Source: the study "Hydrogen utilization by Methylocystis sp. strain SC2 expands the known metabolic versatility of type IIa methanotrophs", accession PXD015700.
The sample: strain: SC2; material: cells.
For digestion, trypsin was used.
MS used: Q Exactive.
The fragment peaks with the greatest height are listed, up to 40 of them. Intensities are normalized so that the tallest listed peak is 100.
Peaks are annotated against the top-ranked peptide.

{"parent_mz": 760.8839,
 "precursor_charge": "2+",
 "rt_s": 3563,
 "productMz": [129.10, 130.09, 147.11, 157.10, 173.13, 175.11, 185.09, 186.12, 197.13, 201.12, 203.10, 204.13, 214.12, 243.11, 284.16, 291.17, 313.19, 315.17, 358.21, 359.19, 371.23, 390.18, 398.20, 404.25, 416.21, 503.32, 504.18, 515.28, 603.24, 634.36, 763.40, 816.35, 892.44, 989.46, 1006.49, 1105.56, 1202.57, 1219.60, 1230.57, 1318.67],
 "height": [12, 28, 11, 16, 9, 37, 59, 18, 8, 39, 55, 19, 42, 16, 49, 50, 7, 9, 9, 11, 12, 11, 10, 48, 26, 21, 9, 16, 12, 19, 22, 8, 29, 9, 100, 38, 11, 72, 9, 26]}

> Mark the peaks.
m/z 147.11: y1+ +K
m/z 204.13: y2+ +G
m/z 291.17: y3+ +S
m/z 404.25: y4+ +L
m/z 503.32: y5+ +V
m/z 634.36: y6+ +M
m/z 763.40: y7+ +E
m/z 892.44: y8+ +E
m/z 1006.49: y9+ +N
m/z 1105.56: y10+ +V
m/z 1219.60: y11+ +N
m/z 1318.67: y12+ +V
m/z 203.10: b2+ +TT
m/z 416.21: b4+ +VN
m/z 515.28: b5+ +V
m/z 129.10: y1-H2O+
m/z 130.09: y1-NH3+
m/z 186.12: y2-H2O+
m/z 989.46: y9-NH3+
m/z 1202.57: y11-NH3+
m/z 185.09: b2-H2O+
m/z 284.16: b3-H2O+
m/z 398.20: b4-H2O+
m/z 175.11: a2+
m/z 173.13: internal TV-CO
m/z 201.12: internal TV
m/z 214.12: internal VN
m/z 313.19: internal VNV
m/z 315.17: internal TVN
m/z 504.18: internal NEEM

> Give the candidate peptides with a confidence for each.
TTVNVNEEMVLSGK
Match probability: 0.99

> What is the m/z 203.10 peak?
At m/z 203.10 the ion is b2+, which denotes the first 2 residues (TT), charge 1+.

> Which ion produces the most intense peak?
The m/z 1006.49 peak is y9+, meaning the last 9 residues (NEEMVLSGK), charge 1+.